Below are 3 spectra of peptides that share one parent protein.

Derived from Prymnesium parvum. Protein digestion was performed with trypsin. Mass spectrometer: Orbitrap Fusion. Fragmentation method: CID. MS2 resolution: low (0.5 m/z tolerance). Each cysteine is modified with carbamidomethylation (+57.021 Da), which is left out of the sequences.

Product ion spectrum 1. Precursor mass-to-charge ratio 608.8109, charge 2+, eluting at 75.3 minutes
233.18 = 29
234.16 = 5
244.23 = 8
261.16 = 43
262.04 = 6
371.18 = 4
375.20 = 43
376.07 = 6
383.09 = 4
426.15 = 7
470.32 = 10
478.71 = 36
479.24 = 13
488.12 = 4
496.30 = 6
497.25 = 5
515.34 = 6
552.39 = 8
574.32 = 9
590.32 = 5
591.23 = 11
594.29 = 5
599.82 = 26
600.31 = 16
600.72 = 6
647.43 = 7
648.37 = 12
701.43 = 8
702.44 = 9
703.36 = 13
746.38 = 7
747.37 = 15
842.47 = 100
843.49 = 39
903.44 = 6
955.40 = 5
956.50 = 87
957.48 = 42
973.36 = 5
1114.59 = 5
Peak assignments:
  244.23 y2
  515.34 y5
  842.47 y8
  956.50 y9
  478.71 y9++
  552.39 y10++
  261.16 b2
  375.20 b3
  702.44 b6
  973.36 b9
  955.40 b9-H2O
  233.18 a2
  599.82 precursor-H2O++
  376.07 b3 13C
  843.49 y8 13C
  957.48 y9 13C
Best hit: LFNPDDLGTPK
Match probability: 99%

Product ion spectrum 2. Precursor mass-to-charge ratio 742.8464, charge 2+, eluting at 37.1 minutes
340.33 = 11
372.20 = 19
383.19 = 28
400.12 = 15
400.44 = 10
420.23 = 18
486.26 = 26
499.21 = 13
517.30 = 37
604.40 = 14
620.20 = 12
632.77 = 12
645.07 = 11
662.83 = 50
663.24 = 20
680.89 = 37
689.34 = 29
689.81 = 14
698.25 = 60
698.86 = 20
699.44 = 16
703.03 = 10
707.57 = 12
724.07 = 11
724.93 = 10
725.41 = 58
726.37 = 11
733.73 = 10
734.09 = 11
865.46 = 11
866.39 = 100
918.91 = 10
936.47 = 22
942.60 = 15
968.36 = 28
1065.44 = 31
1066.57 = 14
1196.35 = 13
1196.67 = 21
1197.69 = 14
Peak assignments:
  420.23 y4
  620.20 y6
  968.36 y10
  517.30 b5
  604.40 b6
  865.46 b9
  936.47 b10
  1065.44 b11
  1196.67 b12
  662.83 b13++
  698.25 b14++
  499.21 b5-H2O
  689.34 y7-H2O or b14-H2O++
  734.09 precursor-H2O++
  1066.57 b11 13C
  1197.69 b12 13C
Best hit: KSSTISSSSAEMQAA
Match probability: 99%

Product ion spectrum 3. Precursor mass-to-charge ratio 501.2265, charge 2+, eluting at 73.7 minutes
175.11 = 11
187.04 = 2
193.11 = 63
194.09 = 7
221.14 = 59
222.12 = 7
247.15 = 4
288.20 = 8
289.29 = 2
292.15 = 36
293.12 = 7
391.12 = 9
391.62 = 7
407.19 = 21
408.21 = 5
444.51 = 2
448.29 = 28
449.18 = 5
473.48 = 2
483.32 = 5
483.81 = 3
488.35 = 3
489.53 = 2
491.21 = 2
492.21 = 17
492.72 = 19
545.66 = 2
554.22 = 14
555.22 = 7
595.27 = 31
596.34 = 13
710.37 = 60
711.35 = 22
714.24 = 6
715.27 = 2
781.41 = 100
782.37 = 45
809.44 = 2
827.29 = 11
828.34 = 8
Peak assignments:
  175.11 y1
  288.20 y2
  448.29 y3
  595.27 y4
  710.37 y5
  781.41 y6
  391.12 y6++
  221.14 b2
  292.15 b3
  407.19 b4
  554.22 b5
  714.24 b6
  827.29 b7
  809.44 b7-H2O
  193.11 a2
  492.21 precursor-H2O++
  408.21 b4 13C
  449.18 y3 13C
  596.34 y4 13C
  711.35 y5 13C
  715.27 b6 13C
  782.37 y6 13C
Best hit: GYADFCLR
Match probability: 99%

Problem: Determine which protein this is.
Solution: SSD domain-containing protein (AB1Y20_022003, A0AB34JIC5).

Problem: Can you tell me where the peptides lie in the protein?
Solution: GYADFCLR (213-220), LFNPDDLGTPK (762-772), KSSTISSSSAEMQAA (1128-1142).

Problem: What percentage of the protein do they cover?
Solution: The coverage comes to 34 of 1142 residues, or 3%.